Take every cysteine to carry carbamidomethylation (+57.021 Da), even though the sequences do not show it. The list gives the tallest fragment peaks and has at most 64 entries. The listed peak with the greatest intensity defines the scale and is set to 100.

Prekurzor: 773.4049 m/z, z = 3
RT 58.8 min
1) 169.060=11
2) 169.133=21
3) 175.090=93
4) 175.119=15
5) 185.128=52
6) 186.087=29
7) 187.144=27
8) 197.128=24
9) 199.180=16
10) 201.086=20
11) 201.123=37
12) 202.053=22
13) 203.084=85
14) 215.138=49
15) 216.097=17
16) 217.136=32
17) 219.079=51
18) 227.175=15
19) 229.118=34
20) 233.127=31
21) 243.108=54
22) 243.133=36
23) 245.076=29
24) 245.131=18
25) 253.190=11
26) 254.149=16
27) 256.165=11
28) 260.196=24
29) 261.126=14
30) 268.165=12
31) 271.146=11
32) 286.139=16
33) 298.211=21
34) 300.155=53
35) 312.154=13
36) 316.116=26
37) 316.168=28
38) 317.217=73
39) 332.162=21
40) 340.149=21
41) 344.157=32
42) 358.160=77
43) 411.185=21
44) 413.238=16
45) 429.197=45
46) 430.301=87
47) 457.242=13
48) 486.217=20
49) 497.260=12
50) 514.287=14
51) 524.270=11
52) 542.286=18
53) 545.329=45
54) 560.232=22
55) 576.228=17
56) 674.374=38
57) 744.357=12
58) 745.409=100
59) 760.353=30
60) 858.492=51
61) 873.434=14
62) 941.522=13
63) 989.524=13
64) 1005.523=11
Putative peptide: AM(ox)LEDIAILTGGQMIAEDLGIK - very strong, 98%
Elemental formula: C100H172N24O34S2
Bonds covered: 13 of 21
Neutral mass: 2317.193 Da
Peak labels: int. TGG 216.097, b2 219.079, int. GGQ 243.108, y2 260.196, b3-CH4SO 268.165, int. DLG 286.139, int. IAI 298.211, int. DIA 300.155, int. AED 316.116, int. MIA 316.168, y3 317.217, b3 332.162, int. LED-H2O 340.149, int. TGGQ 344.157, int. LED 358.160, int. DIAI 413.238, int. EDIA 429.197, y4 430.301, y5 545.329, b5 576.228, y6 674.374, y7 745.409, b7 760.353, y8 858.492, b8 873.434, y9 989.524

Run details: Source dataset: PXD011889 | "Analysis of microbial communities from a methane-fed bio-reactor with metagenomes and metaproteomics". Protease for the digest: trypsin. Fragmentation was carried out by HCD, with Q Exactive Plus as the instrument.